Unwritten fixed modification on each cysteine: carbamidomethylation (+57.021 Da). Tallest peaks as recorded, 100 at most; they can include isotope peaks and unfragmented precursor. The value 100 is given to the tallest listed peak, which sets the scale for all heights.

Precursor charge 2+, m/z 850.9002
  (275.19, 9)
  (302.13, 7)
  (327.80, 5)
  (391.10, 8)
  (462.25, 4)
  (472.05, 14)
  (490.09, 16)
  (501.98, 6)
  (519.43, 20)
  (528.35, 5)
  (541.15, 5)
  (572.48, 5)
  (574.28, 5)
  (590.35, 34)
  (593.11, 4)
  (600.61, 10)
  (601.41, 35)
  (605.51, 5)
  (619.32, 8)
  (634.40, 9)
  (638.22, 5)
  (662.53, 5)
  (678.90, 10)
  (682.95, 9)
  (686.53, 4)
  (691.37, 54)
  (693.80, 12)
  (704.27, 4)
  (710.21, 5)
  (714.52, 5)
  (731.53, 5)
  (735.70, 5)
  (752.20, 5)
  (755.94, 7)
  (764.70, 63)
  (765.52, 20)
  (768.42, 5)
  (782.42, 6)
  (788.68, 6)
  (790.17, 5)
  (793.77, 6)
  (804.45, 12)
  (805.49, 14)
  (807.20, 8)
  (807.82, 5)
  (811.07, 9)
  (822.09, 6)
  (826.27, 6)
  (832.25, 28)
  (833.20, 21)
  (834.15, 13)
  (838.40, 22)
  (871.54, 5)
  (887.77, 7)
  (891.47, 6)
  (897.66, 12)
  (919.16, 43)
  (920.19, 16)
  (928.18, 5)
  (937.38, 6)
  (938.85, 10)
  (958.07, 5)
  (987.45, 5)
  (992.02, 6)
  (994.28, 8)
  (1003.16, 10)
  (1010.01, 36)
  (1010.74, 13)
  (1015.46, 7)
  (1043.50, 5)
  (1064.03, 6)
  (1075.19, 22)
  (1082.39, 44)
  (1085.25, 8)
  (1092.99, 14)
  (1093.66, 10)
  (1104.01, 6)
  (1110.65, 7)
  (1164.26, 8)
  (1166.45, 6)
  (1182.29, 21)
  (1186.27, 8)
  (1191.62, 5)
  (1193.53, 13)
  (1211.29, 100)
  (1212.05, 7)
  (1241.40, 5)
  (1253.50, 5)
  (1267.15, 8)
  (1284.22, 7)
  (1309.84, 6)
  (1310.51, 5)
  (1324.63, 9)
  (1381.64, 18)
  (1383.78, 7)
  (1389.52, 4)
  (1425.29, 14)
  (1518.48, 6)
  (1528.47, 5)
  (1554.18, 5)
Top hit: TAFGIEYDLTAQDEK
Estimated probability: 0.99
Alternatives: nothing close
Elemental formula: C75H113N17O28
Calculated mass: 1699.7941 Da
Mass error: -4.8 ppm
Matched intensity: 42%
Protein's organism: Oryza sativa
Measured neutral mass: 1699.786 Da
Fragment matches: 1211.29 y10, 764.70 y13++, 691.37 y6 or y12++, 1082.39 y9, 919.16 y8, 590.35 y5, 1182.29 b11, 1381.64 y12, 490.09 b5, 920.19 y8 iso1, 1425.29 b13, 472.05 b5-H2O, 804.45 y7, 1324.63 y11, 619.32 b6, 391.10 y3, 302.13 b3-H2O, 501.98 y4-NH3, 782.42 b7, 1528.47 y13, 1310.51 b12, 462.25 a5

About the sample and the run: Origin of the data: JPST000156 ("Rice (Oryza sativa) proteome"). This sample is of Oryza sativa origin. Experimental condition: material: undifferentiated cultured cells; extract: tryptic digest; fraction: IEF fraction 1. For digestion, trypsin was used. Instrument used: LTQ Orbitrap. MS2 resolution: low (0.5 m/z tolerance).